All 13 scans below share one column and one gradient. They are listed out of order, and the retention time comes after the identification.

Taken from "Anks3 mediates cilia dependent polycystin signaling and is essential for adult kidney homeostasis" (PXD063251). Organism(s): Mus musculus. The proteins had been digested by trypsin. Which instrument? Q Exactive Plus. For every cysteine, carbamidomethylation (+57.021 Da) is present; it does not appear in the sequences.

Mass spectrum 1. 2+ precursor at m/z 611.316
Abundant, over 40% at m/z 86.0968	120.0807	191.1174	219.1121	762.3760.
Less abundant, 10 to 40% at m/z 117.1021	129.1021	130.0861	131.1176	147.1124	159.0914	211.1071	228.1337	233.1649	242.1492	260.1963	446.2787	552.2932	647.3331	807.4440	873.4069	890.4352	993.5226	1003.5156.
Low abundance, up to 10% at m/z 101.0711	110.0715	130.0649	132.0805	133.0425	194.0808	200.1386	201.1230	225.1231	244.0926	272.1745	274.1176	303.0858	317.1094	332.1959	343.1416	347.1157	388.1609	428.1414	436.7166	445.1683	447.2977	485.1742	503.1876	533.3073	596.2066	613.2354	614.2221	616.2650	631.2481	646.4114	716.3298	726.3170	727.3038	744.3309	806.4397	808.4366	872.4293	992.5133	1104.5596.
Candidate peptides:
  AFLQDNSWIK | 0.99
Assigned peaks: 147.1124: y1; 260.1963: y2; 446.2787: y3; 533.3073: y4; 762.3760: y6; 890.4352: y7; 1003.5156: y8; 219.1121: b2; 332.1959: b3; 129.1021: y1-18; 130.0861: y1-17; 872.4293: y7-18; 873.4069: y7-17; 436.7166: y7-18^2+; 191.1174: a2; 242.1492: internal LQ; 244.0926: internal QD; 274.1176: internal SW; 317.1094: internal DNS; 388.1609: internal NSW; 445.1683: internal QDNS; 503.1876: internal DNSW; 86.0968: Imm-L/I; 101.0711: Imm-Q; 120.0807: Imm-F; 159.0914: Imm-W
RT: 107.2 min

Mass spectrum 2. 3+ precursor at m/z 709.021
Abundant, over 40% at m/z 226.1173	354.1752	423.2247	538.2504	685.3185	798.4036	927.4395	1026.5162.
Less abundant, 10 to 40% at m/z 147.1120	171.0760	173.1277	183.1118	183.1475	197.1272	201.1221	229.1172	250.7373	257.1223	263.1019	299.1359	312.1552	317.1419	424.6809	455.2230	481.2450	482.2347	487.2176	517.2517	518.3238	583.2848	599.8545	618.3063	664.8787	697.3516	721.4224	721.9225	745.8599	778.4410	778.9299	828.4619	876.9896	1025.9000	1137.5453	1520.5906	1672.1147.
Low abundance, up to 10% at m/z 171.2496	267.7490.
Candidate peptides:
  LSTSQTPQQQVELFDFEK | 0.99
Assigned peaks: 147.1120: y1; 423.2247: y3; 538.2504: y4; 685.3185: y5; 798.4036: y6; 927.4395: y7; 1026.5162: y8; 201.1221: b2; 517.2517: b5; 618.3063: b6; 455.2230: y7-18^2+; 1137.5453: y9-17; 745.8599: y12-17^2+; 183.1118: b2-18; 697.3516: b7-18; 173.1277: a2; 226.1173: internal PQ; 229.1172: internal VE; 257.1223: internal QQ; 263.1019: internal FD; 299.1359: internal TSQ-18; 317.1419: internal TSQ; 354.1752: internal PQQ; 482.2347: internal PQQQ
RT: 120.5 min

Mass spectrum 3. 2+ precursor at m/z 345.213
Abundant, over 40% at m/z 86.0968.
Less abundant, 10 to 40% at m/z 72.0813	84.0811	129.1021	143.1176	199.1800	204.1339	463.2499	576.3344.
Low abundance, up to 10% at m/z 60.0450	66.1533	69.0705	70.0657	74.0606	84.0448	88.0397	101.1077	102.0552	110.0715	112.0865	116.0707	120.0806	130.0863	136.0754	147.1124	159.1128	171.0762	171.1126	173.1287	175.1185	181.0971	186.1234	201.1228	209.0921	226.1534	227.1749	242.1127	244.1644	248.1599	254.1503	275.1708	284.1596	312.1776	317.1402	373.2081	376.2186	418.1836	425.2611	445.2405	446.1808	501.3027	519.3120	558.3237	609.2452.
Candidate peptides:
  ILSTAGK | 0.99
Assigned peaks: 147.1124: y1; 204.1339: y2; 275.1708: y3; 376.2186: y4; 463.2499: y5; 576.3344: y6; 227.1749: b2; 129.1021: y1-18; 130.0863: y1-17; 186.1234: y2-18; 445.2405: y5-18; 558.3237: y6-18; 199.1800: a2; 173.1287: internal LS-28; 201.1228: internal LS; 373.2081: internal LSTA; 60.0450: Imm-S; 74.0606: Imm-T; 84.0811: Imm-K-17; 86.0968: Imm-L/I; 101.1077: Imm-K
RT: 26.6 min

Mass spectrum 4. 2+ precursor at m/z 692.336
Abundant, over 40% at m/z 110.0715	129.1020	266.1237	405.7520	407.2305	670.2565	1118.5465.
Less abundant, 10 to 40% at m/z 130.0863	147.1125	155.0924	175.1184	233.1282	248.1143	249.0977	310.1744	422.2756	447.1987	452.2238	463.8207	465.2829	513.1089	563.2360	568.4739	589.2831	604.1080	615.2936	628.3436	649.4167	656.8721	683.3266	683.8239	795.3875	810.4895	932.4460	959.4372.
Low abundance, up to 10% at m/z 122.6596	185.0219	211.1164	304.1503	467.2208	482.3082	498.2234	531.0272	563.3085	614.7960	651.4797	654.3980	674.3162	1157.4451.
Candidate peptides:
  HQSVHTGETPYK | 0.99
Assigned peaks: 147.1125: y1; 310.1744: y2; 407.2305: y3; 795.3875: y7; 932.4460: y8; 1118.5465: y10; 266.1237: b2; 452.2238: b4; 589.2831: b5; 129.1020: y1-18; 130.0863: y1-17; 614.7960: y11-18^2+; 615.2936: y11-17^2+; 248.1143: b2-18; 249.0977: b2-17; 959.4372: b9-18; 683.3266: parent-18^2+; 683.8239: parent-17^2+; 110.0715: Imm-H
RT: 25.7 min

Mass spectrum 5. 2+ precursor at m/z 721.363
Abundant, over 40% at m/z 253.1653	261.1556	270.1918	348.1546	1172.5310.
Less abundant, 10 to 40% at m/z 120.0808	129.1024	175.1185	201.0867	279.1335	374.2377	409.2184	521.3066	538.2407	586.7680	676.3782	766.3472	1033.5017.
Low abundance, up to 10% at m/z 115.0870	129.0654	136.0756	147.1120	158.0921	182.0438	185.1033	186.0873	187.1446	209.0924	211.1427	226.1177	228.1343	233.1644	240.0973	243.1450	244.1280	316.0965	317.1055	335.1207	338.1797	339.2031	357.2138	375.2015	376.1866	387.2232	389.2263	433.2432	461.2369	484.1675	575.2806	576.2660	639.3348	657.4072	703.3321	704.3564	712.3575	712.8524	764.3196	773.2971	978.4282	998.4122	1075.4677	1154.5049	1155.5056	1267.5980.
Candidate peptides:
  LRPPPDNQDAYR | 0.99
Assigned peaks: 175.1185: y1; 338.1797: y2; 409.2184: y3; 766.3472: y6; 978.4282: y8; 1075.4677: y9; 538.2407: y9^2+; 1172.5310: y10; 586.7680: y10^2+; 270.1918: b2; 676.3782: b6; 1033.5017: b9; 1267.5980: b11; 158.0921: y1-17; 1154.5049: y10-18; 1155.5056: y10-17; 253.1653: b2-17; 712.3575: parent-18^2+; 712.8524: parent-17^2+; 136.0756: Imm-Y
RT: 41.3 min

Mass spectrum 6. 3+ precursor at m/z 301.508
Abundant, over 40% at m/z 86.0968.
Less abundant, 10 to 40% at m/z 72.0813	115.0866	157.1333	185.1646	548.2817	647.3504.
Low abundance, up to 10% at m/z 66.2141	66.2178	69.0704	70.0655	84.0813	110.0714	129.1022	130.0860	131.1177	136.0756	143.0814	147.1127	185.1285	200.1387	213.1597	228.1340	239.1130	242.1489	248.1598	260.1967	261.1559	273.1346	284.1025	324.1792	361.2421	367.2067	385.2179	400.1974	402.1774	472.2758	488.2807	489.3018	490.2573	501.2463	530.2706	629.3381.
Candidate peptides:
  AAIVYHTK | 0.99
Assigned peaks: 147.1127: y1; 248.1598: y2; 385.2179: y3; 548.2817: y4; 647.3504: y5; 324.1792: y5^2+; 143.0814: b2; 129.1022: y1-18; 130.0860: y1-17; 367.2067: y3-18; 530.2706: y4-18; 629.3381: y5-18; 115.0866: a2; 157.1333: internal AI-28; 185.1285: internal AI; 185.1646: internal IV-28; 213.1597: internal IV; 239.1130: internal HT; 400.1974: internal VYH; 402.1774: internal YHT; 501.2463: internal VYHT; 72.0813: Imm-V; 84.0813: Imm-K-17; 86.0968: Imm-L/I; 110.0714: Imm-H; 136.0756: Imm-Y
RT: 29.0 min

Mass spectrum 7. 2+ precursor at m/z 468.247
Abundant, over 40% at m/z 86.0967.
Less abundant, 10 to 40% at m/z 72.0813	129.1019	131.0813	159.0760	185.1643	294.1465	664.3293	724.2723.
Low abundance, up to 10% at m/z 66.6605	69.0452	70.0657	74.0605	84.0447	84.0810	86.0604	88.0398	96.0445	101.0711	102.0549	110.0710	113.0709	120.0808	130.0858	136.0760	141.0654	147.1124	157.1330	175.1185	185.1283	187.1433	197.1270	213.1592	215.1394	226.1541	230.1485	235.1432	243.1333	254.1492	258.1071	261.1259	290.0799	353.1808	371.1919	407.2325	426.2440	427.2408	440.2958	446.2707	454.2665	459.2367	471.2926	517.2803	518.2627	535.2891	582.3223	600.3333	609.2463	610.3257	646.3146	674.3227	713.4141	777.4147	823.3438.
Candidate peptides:
  GTLEQIM(+15.99)K | 0.99
Assigned peaks: 147.1124: y1; 294.1465: y2; 407.2325: y3; 535.2891: y4; 664.3293: y5; 777.4147: y6; 159.0760: b2; 129.1019: y1-18; 130.0858: y1-17; 230.1485: y2-64; 471.2926: y4-64; 517.2803: y4-18; 518.2627: y4-17; 600.3333: y5-64; 646.3146: y5-18; 713.4141: y6-64; 141.0654: b2-18; 254.1492: b3-18; 131.0813: a2; 459.2367: parent-18^2+; 187.1433: internal TL-28; 197.1270: internal TL-18; 215.1394: internal TL; 243.1333: internal LE; 258.1071: internal EQ; 261.1259: internal IM(+15.99); 353.1808: internal LEQ-18; 371.1919: internal LEQ; 74.0605: Imm-T; 84.0447: Imm-E-18; 84.0810: Imm-K-17; 86.0967: Imm-L/I; 101.0711: Imm-Q; 102.0549: Imm-E
RT: 42.7 min

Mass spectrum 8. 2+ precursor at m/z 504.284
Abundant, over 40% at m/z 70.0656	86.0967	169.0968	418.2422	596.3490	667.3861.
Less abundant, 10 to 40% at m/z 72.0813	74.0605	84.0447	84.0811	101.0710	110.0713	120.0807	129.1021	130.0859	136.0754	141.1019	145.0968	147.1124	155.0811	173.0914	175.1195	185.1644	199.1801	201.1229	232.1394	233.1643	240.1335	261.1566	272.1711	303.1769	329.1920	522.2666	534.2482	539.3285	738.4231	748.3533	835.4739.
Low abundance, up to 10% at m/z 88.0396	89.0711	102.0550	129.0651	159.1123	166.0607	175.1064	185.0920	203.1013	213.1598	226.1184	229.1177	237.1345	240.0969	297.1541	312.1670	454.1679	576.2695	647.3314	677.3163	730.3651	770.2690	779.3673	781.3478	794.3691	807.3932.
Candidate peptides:
  TAPAAGPLPGR | 0.99
Assigned peaks: 175.1195: y1; 232.1394: y2; 329.1920: y3; 539.3285: y5; 596.3490: y6; 667.3861: y7; 738.4231: y8; 835.4739: y9; 418.2422: y9^2+; 173.0914: b2; 312.1670: y3-17; 155.0811: b2-18; 74.0605: a1; 145.0968: a2; 101.0710: internal AG-28; 129.0651: internal AG; 141.1019: internal AP-28; 169.0968: internal AP; 226.1184: internal AGP; 240.1335: internal APA; 297.1541: internal PAAG; 70.0656: Imm-P; 86.0967: Imm-L/I
RT: 44.9 min

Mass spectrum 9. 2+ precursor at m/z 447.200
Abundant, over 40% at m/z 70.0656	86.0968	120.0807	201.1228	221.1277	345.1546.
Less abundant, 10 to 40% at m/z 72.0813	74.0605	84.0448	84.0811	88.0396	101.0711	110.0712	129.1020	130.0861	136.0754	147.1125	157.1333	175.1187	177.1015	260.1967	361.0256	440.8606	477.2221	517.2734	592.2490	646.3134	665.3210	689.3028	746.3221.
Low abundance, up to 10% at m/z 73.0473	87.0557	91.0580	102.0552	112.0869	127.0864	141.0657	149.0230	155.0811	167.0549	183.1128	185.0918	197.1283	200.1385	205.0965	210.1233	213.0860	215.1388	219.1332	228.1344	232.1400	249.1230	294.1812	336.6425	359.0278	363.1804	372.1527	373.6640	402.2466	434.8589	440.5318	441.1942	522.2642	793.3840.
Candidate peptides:
  FGPDNMGR | 0.99
Assigned peaks: 175.1187: y1; 232.1400: y2; 363.1804: y3; 477.2221: y4; 592.2490: y5; 689.3028: y6; 345.1546: y6^2+; 746.3221: y7; 373.6640: y7^2+; 205.0965: b2; 336.6425: y6-17^2+; 177.1015: a2; 70.0656: Imm-P; 87.0557: Imm-N; 88.0396: Imm-D; 112.0869: Imm-R-17; 120.0807: Imm-F
Likely co-fragmented peptide: TFEDNIR (2+), giving 249.1230: b2; 402.2466: y3; 517.2734: y4; 646.3134: y5; 793.3840: y6
RT: 47.1 min

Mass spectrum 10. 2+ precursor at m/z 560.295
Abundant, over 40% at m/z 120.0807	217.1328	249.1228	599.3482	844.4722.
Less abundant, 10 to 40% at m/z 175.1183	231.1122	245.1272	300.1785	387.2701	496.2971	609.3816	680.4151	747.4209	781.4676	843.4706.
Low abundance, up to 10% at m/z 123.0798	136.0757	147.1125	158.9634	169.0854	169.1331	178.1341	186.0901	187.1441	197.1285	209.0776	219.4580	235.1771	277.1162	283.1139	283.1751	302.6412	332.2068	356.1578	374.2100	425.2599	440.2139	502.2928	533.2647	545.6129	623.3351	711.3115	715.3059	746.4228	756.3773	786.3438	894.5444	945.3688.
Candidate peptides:
  EFPFPDVLR | 0.99
Assigned peaks: 175.1183: y1; 387.2701: y3; 502.2928: y4; 599.3482: y5; 300.1785: y5^2+; 746.4228: y6; 843.4706: y7; 277.1162: b2; 356.1578: b3-18; 715.3059: b6-18; 249.1228: a2; 120.0807: Imm-F
RT: 137.9 min

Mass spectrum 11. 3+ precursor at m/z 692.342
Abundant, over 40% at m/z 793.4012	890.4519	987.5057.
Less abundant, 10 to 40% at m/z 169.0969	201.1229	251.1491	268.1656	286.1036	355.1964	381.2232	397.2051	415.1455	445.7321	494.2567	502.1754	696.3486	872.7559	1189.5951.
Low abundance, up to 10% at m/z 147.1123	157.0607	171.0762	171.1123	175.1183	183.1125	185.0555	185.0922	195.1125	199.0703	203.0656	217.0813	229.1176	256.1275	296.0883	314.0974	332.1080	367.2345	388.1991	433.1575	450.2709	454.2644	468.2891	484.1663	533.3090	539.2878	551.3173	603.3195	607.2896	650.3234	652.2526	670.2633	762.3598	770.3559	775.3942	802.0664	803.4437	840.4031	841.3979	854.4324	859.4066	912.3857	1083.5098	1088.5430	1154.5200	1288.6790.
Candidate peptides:
  (+42.01)-SSDTSPAVVTTPPPPSMPHK | 0.99
Assigned peaks: 147.1123: y1; 381.2232: y3; 696.3486: y6; 793.4012: y7; 397.2051: y7^2+; 890.4519: y8; 445.7321: y8^2+; 987.5057: y9; 494.2567: y9^2+; 1189.5951: y11; 1288.6790: y12; 217.0813: b2; 332.1080: b3; 433.1575: b4; 775.3942: y7-18; 388.1991: y7-18^2+; 199.0703: b2-18; 314.0974: b3-18; 415.1455: b4-18; 502.1754: b5-18; 670.2633: b7-18; 169.0969: internal PA; 171.1123: internal AV; 183.1125: internal VT-18; 185.0555: internal SD-18; 185.0922: internal SP; 195.1125: internal PP; 201.1229: internal VT; 203.0656: internal SD; 256.1275: internal SPA; 268.1656: internal PAV; 355.1964: internal SPAV; 367.2345: internal PAVV; 607.2896: internal PPPPSM
RT: 79.3 min

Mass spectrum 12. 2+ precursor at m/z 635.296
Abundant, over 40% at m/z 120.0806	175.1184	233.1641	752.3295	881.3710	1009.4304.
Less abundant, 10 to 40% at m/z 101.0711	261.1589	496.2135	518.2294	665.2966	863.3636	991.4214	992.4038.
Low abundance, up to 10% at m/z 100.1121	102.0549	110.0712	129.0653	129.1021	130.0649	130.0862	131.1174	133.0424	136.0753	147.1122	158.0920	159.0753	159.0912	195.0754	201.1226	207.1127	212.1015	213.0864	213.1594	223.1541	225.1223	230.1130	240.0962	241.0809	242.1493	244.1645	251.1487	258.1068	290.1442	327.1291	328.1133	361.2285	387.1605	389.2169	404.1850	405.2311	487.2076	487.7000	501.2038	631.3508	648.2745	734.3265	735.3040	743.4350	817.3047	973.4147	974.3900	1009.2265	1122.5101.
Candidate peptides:
  FLQESFNNDR | 0.99
Assigned peaks: 175.1184: y1; 290.1442: y2; 404.1850: y3; 518.2294: y4; 665.2966: y5; 752.3295: y6; 881.3710: y7; 1009.4304: y8; 1122.5101: y9; 261.1589: b2; 389.2169: b3; 158.0920: y1-17; 387.1605: y3-17; 501.2038: y4-17; 648.2745: y5-17; 735.3040: y6-17; 863.3636: y7-18; 991.4214: y8-18; 992.4038: y8-17; 496.2135: y8-18^2+; 233.1641: a2; 230.1130: internal QE-28; 240.0962: internal QE-18; 242.1493: internal LQ; 258.1068: internal QE; 101.0711: Imm-Q; 102.0549: Imm-E; 120.0806: Imm-F
RT: 64.0 min

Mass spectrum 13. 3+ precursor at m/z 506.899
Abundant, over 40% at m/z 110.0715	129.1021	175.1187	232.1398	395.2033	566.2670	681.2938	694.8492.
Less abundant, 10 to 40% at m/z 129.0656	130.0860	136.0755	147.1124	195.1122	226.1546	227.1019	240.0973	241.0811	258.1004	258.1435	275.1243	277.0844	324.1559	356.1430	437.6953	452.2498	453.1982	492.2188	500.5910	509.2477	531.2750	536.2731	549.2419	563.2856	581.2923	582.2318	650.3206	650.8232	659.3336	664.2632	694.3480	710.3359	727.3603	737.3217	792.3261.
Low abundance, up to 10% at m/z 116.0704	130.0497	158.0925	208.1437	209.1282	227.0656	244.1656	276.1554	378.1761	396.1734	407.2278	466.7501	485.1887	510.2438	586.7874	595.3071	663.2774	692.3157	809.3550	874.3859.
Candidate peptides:
  KPPEEEQDGNYGR | 0.99
Assigned peaks: 175.1187: y1; 232.1398: y2; 395.2033: y3; 509.2477: y4; 566.2670: y5; 681.2938: y6; 809.3550: y7; 226.1546: b2; 452.2498: b4; 581.2923: b5; 710.3359: b6; 158.0925: y1-17; 378.1761: y3-17; 492.2188: y4-17; 549.2419: y5-17; 275.1243: y5-17^2+; 663.2774: y6-18; 664.2632: y6-17; 792.3261: y7-17; 396.1734: y7-18^2+; 208.1437: b2-18; 209.1282: b2-17; 563.2856: b5-18; 195.1122: internal PP; 227.1019: internal PE; 324.1559: internal PPE; 356.1430: internal PEE; 453.1982: internal PPEE; 485.1887: internal PEEE; 136.0755: Imm-Y
RT: 27.1 min